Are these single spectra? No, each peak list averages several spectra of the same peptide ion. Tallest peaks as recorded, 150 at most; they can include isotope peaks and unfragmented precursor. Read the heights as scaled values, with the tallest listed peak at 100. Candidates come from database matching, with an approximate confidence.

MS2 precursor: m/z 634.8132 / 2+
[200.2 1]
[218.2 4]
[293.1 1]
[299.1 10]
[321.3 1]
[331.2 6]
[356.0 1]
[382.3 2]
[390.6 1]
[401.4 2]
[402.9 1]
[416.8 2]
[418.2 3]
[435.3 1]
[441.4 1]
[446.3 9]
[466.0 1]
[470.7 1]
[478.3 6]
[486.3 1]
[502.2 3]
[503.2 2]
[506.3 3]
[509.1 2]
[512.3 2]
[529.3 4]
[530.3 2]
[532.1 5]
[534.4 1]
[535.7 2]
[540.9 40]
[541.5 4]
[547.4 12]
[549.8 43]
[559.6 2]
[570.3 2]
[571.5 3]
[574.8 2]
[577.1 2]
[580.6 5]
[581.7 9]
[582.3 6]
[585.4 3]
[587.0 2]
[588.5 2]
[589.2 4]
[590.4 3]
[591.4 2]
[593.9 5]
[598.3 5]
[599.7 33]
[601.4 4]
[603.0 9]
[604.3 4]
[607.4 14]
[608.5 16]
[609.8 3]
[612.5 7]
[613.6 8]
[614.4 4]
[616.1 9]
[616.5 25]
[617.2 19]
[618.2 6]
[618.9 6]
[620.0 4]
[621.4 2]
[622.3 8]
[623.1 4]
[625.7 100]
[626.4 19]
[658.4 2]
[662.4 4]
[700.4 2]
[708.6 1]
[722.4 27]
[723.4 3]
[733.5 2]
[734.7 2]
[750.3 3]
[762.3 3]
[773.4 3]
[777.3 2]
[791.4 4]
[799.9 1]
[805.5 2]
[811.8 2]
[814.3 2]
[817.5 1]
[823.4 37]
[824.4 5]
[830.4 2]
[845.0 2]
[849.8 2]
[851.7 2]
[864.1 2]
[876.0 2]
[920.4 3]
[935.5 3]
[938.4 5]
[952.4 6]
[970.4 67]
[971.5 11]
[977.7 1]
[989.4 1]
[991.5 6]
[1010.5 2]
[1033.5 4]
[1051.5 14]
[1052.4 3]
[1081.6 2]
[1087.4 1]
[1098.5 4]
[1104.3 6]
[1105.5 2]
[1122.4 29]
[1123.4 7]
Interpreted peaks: y(2) +AK at 218.2 | y(3) +I at 331.2 | y(4) +M(+15.99) at 478.3 | y(5) +E at 607.4 | y(6) +D at 722.4 | y(7) +T at 823.4 | y(8) +F at 970.4 | y(9) +Q at 1098.5 | y(9)^2 at 549.8 | b(3) +GLQ at 299.1 | b(4) +F at 446.3 | b(5) +T at 547.4 | b(6) +D at 662.4 | b(7) +E at 791.4 | b(8) +M(+15.99) at 938.4 | b(9) +I at 1051.5 | b(10) +A at 1122.4 | y(8)-18 at 952.4 | y(9)-17 at 1081.6 | y(9)-18^2 at 540.9 | b(5)-18 at 529.3 | b(7)-18 at 773.4 | b(8)-18 at 920.4 | b(9)-18 at 1033.5 | a(4) at 418.2 | precursor-18^2 at 625.7 | y(6) iso1 at 723.4 | y(7) iso1 at 824.4 | y(8) iso1 at 971.5 | b(9) iso1 at 1052.4 | b(10) iso1 at 1123.4
Candidate: GLQFTDEM(+15.99)IAK, 99%
Formula: C55H89N13O19S; Calculated monoisotopic mass: 1267.6118 Da; Intensity explained: 58%; Taxon: Schizosaccharomyces pombe

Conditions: The biological source of the sample is Schizosaccharomyces pombe. Fragmentation was done with CID. Low-resolution MS/MS; allow 0.5 m/z on fragment masses.